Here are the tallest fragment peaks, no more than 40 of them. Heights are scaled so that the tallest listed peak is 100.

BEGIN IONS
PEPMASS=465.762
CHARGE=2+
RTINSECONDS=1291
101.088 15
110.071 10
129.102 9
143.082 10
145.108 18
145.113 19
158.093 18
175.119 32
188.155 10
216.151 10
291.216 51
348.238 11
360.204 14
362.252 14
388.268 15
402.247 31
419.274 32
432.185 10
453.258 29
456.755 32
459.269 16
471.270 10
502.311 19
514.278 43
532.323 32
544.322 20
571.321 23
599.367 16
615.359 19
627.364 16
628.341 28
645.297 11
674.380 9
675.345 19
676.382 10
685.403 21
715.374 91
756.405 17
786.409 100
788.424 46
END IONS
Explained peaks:
175.119	y1 +R
571.321	y5
628.341	y6 +G
715.374	y7 +S
216.151	b1 +[iTRAQ4plex]-A
360.204	b3 +SG
514.278	b5 +PG
627.364	b6 +L
756.405	b7 +E
158.093	y1-NH3
188.155	a1
599.367	a6
456.755	precursor-H2O 2+
Peptide: [iTRAQ4plex]-ASGPGLER
Confidence: firm
Alternatives: nothing close
Modifications: an iTRAQ 4-plex tag on the N-terminus
Formula: C36[13C]3H67N12[15N]O13
Calculated mass: 929.5052 Da
Explained intensity: 37%
Bond coverage: 6 of 7
Protein: Filamin-C (FLNC, Q14315)
Residues: 1160-1167

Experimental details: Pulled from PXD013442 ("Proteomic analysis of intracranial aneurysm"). Origin (species): Homo sapiens. Experimental condition: material: brain vessel tissue; groups in itraq mix: control and three intracranial aneurysm subgroups (pooled). Digestion of the proteins employed trypsin. Tandem mass spectra were obtained on LTQ Orbitrap by means of HCD fragmentation.